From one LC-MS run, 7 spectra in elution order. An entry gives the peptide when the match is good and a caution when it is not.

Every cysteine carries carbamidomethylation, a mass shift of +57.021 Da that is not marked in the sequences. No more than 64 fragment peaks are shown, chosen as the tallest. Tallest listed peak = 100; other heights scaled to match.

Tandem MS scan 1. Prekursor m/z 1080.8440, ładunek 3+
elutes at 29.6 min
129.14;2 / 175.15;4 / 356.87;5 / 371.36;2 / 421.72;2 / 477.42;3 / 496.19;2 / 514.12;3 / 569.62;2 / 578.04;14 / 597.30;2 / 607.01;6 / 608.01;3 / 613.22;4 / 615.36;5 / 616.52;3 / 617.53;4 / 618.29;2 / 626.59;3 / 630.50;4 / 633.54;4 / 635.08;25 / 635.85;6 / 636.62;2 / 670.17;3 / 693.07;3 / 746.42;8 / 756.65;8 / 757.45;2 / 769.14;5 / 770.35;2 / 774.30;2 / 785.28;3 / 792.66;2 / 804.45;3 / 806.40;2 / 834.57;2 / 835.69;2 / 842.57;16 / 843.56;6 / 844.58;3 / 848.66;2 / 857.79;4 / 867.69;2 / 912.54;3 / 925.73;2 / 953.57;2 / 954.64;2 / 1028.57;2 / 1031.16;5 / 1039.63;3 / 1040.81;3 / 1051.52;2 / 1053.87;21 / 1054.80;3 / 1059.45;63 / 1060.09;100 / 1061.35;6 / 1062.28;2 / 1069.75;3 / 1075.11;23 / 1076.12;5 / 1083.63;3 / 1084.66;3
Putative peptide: RPQYSNPPVQGEVM[+15.9949]EGADN[+0.9840]QGAGEQGRPVR - about even; or RPQYSNPPVQGEVM[+15.9949]EGADNQGAGEQ[+0.9840]GRPVR - less likely; or RPQYSNPPVQGEVM[+15.9949]EGADNQGAGEQGRPVR with an M+1 precursor - less likely
Neutral mass: 3239.510 Da
Matched peaks, taking the likeliest candidate:
129.14;2 [a1] / 175.15;4 [y1] / 356.87;5 [n/a] / 371.36;2 [y3] / 421.72;2 [n/a] / 477.42;3 [n/a] / 496.19;2 [n/a] / 514.12;3 [n/a] / 569.62;2 [n/a] / 578.04;14 [y11^2+] / 597.30;2 [n/a] / 607.01;6 [n/a] / 608.01;3 [n/a] / 613.22;4 [n/a] / 615.36;5 [b5-NH3] / 616.52;3 [n/a] / 617.53;4 [n/a] / 618.29;2 [n/a] / 626.59;3 [n/a] / 630.50;4 [n/a] / 633.54;4 [n/a] / 635.08;25 [y12^2+] / 635.85;6 [n/a] / 636.62;2 [n/a] / 670.17;3 [n/a] / 693.07;3 [n/a] / 746.42;8 [b6] / 756.65;8 [n/a] / 757.45;2 [n/a] / 769.14;5 [n/a] / 770.35;2 [n/a] / 774.30;2 [n/a] / 785.28;3 [n/a] / 792.66;2 [n/a] / 804.45;3 [n/a] / 806.40;2 [n/a] / 834.57;2 [n/a] / 835.69;2 [n/a] / 842.57;16 [n/a] / 843.56;6 [n/a] / 844.58;3 [n/a] / 848.66;2 [n/a] / 857.79;4 [n/a] / 867.69;2 [n/a] / 912.54;3 [n/a] / 925.73;2 [n/a] / 953.57;2 [n/a] / 954.64;2 [n/a] / 1028.57;2 [n/a] / 1031.16;5 [n/a] / 1039.63;3 [b9] / 1040.81;3 [n/a] / 1051.52;2 [n/a] / 1053.87;21 [n/a] / 1054.80;3 [n/a] / 1059.45;63 [n/a] / 1060.09;100 [n/a] / 1061.35;6 [n/a] / 1062.28;2 [n/a] / 1069.75;3 [n/a] / 1075.11;23 [precursor-H2O^3+] / 1076.12;5 [n/a] / 1083.63;3 [n/a] / 1084.66;3 [n/a]

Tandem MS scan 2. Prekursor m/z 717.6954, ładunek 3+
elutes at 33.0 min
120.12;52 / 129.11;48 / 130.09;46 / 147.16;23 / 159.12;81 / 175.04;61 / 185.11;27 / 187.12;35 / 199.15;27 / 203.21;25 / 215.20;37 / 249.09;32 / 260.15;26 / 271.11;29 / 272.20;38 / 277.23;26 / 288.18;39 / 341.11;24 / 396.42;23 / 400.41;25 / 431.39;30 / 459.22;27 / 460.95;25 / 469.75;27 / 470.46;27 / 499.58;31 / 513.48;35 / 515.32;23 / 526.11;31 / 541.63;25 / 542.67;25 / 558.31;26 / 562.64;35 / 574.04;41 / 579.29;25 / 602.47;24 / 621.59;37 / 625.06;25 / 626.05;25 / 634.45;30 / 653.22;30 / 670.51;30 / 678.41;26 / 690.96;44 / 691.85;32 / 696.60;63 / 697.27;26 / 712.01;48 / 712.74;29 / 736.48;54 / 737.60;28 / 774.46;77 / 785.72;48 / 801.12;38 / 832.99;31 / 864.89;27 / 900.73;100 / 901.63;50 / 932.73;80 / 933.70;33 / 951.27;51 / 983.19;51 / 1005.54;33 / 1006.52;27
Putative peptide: WTAQGARPHPFQNM[+15.9949]PGAIR - almost certain
Modifications: oxidation on M14 | Intensity explained: 33% | Protein match: Polyadenylate-binding protein 1 (PABPC1, P11940) | Neutral mass: 2150.064 Da
Matched peaks:
120.12;52 [imm. F] / 129.11;48 [n/a] / 130.09;46 [n/a] / 147.16;23 [n/a] / 159.12;81 [imm. W] / 175.04;61 [y1] / 185.11;27 [n/a] / 187.12;35 [n/a] / 199.15;27 [n/a] / 203.21;25 [n/a] / 215.20;37 [n/a] / 249.09;32 [n/a] / 260.15;26 [a2] / 271.11;29 [n/a] / 272.20;38 [n/a] / 277.23;26 [n/a] / 288.18;39 [y2 or b2] / 341.11;24 [n/a] / 396.42;23 [n/a] / 400.41;25 [n/a] / 431.39;30 [n/a] / 459.22;27 [a4] / 460.95;25 [y12^3+] / 469.75;27 [n/a] / 470.46;27 [n/a] / 499.58;31 [n/a] / 513.48;35 [y5] / 515.32;23 [n/a] / 526.11;31 [n/a] / 541.63;25 [n/a] / 542.67;25 [n/a] / 558.31;26 [n/a] / 562.64;35 [n/a] / 574.04;41 [y10^2+] / 579.29;25 [n/a] / 602.47;24 [n/a] / 621.59;37 [n/a] / 625.06;25 [n/a] / 626.05;25 [n/a] / 634.45;30 [n/a] / 653.22;30 [n/a] / 670.51;30 [n/a] / 678.41;26 [n/a] / 690.96;44 [y12^2+] / 691.85;32 [n/a] / 696.60;63 [n/a] / 697.27;26 [n/a] / 712.01;48 [precursor-H2O^3+] / 712.74;29 [n/a] / 736.48;54 [n/a] / 737.60;28 [n/a] / 774.46;77 [y7] / 785.72;48 [n/a] / 801.12;38 [n/a] / 832.99;31 [y15^2+] / 864.89;27 [n/a] / 900.73;100 [n/a] / 901.63;50 [n/a] / 932.73;80 [y17^2+ or b17^2+] / 933.70;33 [n/a] / 951.27;51 [n/a] / 983.19;51 [y18^2+] / 1005.54;33 [b9] / 1006.52;27 [b9 M+1]

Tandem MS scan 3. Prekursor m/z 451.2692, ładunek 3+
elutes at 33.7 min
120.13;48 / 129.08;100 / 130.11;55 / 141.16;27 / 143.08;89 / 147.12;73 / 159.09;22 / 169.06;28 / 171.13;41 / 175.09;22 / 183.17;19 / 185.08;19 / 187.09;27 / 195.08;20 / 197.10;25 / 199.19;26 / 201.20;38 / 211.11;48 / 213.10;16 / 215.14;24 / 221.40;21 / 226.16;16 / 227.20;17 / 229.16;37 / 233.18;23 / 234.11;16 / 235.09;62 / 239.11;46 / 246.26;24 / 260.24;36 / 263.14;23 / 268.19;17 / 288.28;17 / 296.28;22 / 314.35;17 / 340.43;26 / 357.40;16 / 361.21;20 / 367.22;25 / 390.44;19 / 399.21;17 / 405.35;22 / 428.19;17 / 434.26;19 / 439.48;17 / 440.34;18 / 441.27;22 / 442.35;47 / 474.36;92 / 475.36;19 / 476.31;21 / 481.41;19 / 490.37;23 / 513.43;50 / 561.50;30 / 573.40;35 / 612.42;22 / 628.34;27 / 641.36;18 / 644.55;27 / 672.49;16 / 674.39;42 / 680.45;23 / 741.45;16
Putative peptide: AN[+0.9840]KLDHVVTIIK - highly likely
Modifications: deamidation on N2 | Intensity explained: 30% | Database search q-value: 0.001 | Protein match: Protein arginine N-methyltransferase 1 (PRMT1, Q99873) | Neutral mass: 1350.786 Da
Matched peaks:
120.13;48 [n/a] / 129.08;100 [y1-H2O] / 130.11;55 [n/a] / 141.16;27 [n/a] / 143.08;89 [n/a] / 147.12;73 [y1] / 159.09;22 [a2] / 169.06;28 [b2-H2O] / 171.13;41 [n/a] / 175.09;22 [n/a] / 183.17;19 [n/a] / 185.08;19 [n/a] / 187.09;27 [b2] / 195.08;20 [n/a] / 197.10;25 [n/a] / 199.19;26 [n/a] / 201.20;38 [n/a] / 211.11;48 [n/a] / 213.10;16 [n/a] / 215.14;24 [n/a] / 221.40;21 [n/a] / 226.16;16 [n/a] / 227.20;17 [n/a] / 229.16;37 [n/a] / 233.18;23 [n/a] / 234.11;16 [n/a] / 235.09;62 [n/a] / 239.11;46 [n/a] / 246.26;24 [n/a] / 260.24;36 [y2] / 263.14;23 [n/a] / 268.19;17 [n/a] / 288.28;17 [n/a] / 296.28;22 [n/a] / 314.35;17 [n/a] / 340.43;26 [n/a] / 357.40;16 [n/a] / 361.21;20 [n/a] / 367.22;25 [n/a] / 390.44;19 [b7^2+] / 399.21;17 [n/a] / 405.35;22 [y7^2+] / 428.19;17 [b4] / 434.26;19 [n/a] / 439.48;17 [n/a] / 440.34;18 [n/a] / 441.27;22 [n/a] / 442.35;47 [n/a] / 474.36;92 [y4] / 475.36;19 [y4 M+1] / 476.31;21 [n/a] / 481.41;19 [n/a] / 490.37;23 [b9^2+] / 513.43;50 [n/a] / 561.50;30 [n/a] / 573.40;35 [y5] / 612.42;22 [n/a] / 628.34;27 [n/a] / 641.36;18 [y11^2+] / 644.55;27 [n/a] / 672.49;16 [y6] / 674.39;42 [n/a] / 680.45;23 [b6] / 741.45;16 [n/a]

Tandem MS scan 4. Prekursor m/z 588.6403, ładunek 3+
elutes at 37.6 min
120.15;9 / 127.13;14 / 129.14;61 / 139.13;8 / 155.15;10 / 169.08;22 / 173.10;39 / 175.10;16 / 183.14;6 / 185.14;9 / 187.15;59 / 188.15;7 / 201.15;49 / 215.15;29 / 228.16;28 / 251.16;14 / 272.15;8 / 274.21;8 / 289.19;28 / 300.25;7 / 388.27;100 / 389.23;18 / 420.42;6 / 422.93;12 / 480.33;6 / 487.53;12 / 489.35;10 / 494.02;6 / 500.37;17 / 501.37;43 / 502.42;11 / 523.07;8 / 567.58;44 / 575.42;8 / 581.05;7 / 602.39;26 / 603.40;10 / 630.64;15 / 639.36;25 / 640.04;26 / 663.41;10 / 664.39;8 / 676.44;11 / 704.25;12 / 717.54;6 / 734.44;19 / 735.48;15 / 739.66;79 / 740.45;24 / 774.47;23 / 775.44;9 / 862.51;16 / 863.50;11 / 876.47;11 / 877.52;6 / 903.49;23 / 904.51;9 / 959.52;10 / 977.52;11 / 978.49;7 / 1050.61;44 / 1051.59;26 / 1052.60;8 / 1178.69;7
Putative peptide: ALADYENANKALDKAR with an M+1 precursor - less likely
Neutral mass: 1762.899 Da (M+1 peak)
Matched peaks:
120.15;9 [n/a] / 127.13;14 [n/a] / 129.14;61 [n/a] / 139.13;8 [n/a] / 155.15;10 [n/a] / 169.08;22 [n/a] / 173.10;39 [n/a] / 175.10;16 [y1] / 183.14;6 [n/a] / 185.14;9 [b2] / 187.15;59 [n/a] / 188.15;7 [n/a] / 201.15;49 [n/a] / 215.15;29 [n/a] / 228.16;28 [a3 or y2-H2O] / 251.16;14 [n/a] / 272.15;8 [n/a] / 274.21;8 [n/a] / 289.19;28 [n/a] / 300.25;7 [n/a] / 388.27;100 [n/a] / 389.23;18 [n/a] / 420.42;6 [n/a] / 422.93;12 [n/a] / 480.33;6 [n/a] / 487.53;12 [n/a] / 489.35;10 [y4] / 494.02;6 [y9^2+] / 500.37;17 [n/a] / 501.37;43 [n/a] / 502.42;11 [n/a] / 523.07;8 [n/a] / 567.58;44 [n/a] / 575.42;8 [n/a] / 581.05;7 [n/a] / 602.39;26 [y5] / 603.40;10 [y5 M+1] / 630.64;15 [n/a] / 639.36;25 [n/a] / 640.04;26 [n/a] / 663.41;10 [b6] / 664.39;8 [n/a] / 676.44;11 [n/a] / 704.25;12 [n/a] / 717.54;6 [n/a] / 734.44;19 [n/a] / 735.48;15 [n/a] / 739.66;79 [n/a] / 740.45;24 [n/a] / 774.47;23 [n/a] / 775.44;9 [n/a] / 862.51;16 [n/a] / 863.50;11 [n/a] / 876.47;11 [n/a] / 877.52;6 [n/a] / 903.49;23 [n/a] / 904.51;9 [n/a] / 959.52;10 [n/a] / 977.52;11 [n/a] / 978.49;7 [n/a] / 1050.61;44 [n/a] / 1051.59;26 [n/a] / 1052.60;8 [n/a] / 1178.69;7 [n/a]

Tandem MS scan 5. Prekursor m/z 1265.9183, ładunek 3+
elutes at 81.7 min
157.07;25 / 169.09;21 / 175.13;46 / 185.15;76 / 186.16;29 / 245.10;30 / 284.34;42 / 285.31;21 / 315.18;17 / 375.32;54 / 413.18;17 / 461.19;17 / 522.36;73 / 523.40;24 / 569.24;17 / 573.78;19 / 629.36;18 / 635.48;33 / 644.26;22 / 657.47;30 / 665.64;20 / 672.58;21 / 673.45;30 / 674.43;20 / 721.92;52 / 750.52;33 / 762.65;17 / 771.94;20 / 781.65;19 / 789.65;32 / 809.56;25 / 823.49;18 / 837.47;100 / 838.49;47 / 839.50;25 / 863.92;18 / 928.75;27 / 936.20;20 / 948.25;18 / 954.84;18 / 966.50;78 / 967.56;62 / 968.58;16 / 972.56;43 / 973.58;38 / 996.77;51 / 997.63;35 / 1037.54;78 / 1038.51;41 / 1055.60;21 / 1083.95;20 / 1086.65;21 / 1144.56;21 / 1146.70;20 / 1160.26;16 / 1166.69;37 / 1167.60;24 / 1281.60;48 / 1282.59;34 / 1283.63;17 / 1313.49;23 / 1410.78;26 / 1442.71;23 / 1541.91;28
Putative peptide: NDDGKKALVLDCHYPEDEVGQEDEAESDIFSIR with an M+2 precursor - more likely than not; or N[+0.9840]DDGKKALVLDCHYPEDEVGQEDEAESDIFSIR with an M+1 precursor - less likely
The extra dalton could be deamidation or an isotope peak.
Protein match: Complement component 1 Q subcomponent-binding protein, mitochondrial (C1QBP, Q07021) | Neutral mass: 3794.733 Da (M+2 peak)
Matched peaks, taking the likeliest candidate:
157.07;25 [y1-H2O] / 169.09;21 [n/a] / 175.13;46 [y1] / 185.15;76 [n/a] / 186.16;29 [n/a] / 245.10;30 [n/a] / 284.34;42 [n/a] / 285.31;21 [n/a] / 315.18;17 [n/a] / 375.32;54 [y3] / 413.18;17 [n/a] / 461.19;17 [n/a] / 522.36;73 [y4] / 523.40;24 [y4 M+1] / 569.24;17 [n/a] / 573.78;19 [n/a] / 629.36;18 [n/a] / 635.48;33 [y5] / 644.26;22 [n/a] / 657.47;30 [n/a] / 665.64;20 [b12^2+] / 672.58;21 [n/a] / 673.45;30 [n/a] / 674.43;20 [n/a] / 721.92;52 [n/a] / 750.52;33 [y6] / 762.65;17 [n/a] / 771.94;20 [n/a] / 781.65;19 [n/a] / 789.65;32 [n/a] / 809.56;25 [n/a] / 823.49;18 [n/a] / 837.47;100 [y7] / 838.49;47 [y7 M+1] / 839.50;25 [n/a] / 863.92;18 [b15^2+] / 928.75;27 [b16^2+] / 936.20;20 [n/a] / 948.25;18 [n/a] / 954.84;18 [n/a] / 966.50;78 [y8] / 967.56;62 [n/a] / 968.58;16 [n/a] / 972.56;43 [n/a] / 973.58;38 [n/a] / 996.77;51 [n/a] / 997.63;35 [n/a] / 1037.54;78 [y9] / 1038.51;41 [y9 M+1] / 1055.60;21 [n/a] / 1083.95;20 [n/a] / 1086.65;21 [n/a] / 1144.56;21 [n/a] / 1146.70;20 [n/a] / 1160.26;16 [n/a] / 1166.69;37 [y10] / 1167.60;24 [y10 M+1] / 1281.60;48 [y11] / 1282.59;34 [y11 M+1] / 1283.63;17 [n/a] / 1313.49;23 [y22^2+] / 1410.78;26 [y12] / 1442.71;23 [n/a] / 1541.91;28 [n/a]

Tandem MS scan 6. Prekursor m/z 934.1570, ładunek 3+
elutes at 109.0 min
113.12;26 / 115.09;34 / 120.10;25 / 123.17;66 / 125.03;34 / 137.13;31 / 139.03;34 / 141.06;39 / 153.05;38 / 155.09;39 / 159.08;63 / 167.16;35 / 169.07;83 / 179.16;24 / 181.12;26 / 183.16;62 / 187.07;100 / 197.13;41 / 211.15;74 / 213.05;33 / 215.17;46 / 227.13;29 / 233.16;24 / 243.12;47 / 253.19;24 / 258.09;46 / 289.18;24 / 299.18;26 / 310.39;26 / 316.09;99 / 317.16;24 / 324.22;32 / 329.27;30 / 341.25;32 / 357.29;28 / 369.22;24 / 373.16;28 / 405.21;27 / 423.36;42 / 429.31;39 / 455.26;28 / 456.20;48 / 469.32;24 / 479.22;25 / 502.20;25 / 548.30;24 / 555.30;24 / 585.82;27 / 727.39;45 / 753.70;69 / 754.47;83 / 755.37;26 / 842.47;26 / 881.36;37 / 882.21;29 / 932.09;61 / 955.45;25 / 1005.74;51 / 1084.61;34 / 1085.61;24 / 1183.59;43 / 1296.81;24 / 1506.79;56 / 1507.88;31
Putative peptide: no reliable match
Neutral mass: 2799.449 Da

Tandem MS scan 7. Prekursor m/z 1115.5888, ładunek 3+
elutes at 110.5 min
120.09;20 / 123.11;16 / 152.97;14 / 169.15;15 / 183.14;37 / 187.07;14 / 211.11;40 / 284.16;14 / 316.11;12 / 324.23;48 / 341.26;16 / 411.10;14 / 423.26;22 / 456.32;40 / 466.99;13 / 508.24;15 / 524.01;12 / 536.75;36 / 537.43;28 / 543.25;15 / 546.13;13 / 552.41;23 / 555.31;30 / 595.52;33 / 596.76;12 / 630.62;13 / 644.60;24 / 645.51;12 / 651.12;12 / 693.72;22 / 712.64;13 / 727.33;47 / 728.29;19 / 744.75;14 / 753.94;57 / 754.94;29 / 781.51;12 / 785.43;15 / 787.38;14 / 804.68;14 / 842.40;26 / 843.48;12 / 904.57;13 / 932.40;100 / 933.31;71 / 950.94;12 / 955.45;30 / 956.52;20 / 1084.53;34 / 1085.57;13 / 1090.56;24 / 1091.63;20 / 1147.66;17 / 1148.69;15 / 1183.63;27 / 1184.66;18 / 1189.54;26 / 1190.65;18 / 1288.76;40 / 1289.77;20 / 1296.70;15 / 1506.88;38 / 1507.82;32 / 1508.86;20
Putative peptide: not identified
Neutral mass: 3343.745 Da

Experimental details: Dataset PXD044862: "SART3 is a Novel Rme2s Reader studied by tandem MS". Species sampled: Homo sapiens. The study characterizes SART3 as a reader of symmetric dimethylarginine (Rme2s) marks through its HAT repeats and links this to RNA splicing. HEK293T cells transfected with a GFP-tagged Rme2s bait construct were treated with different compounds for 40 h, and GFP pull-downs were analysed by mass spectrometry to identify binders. Recorded for this sample: strain: HEK293T; material: cells; extract: GFP-Trap immunoprecipitation. Protein digestion was performed with trypsin. Instrument: Orbitrap Fusion, HCD. MS2 resolution: low (0.5 m/z tolerance).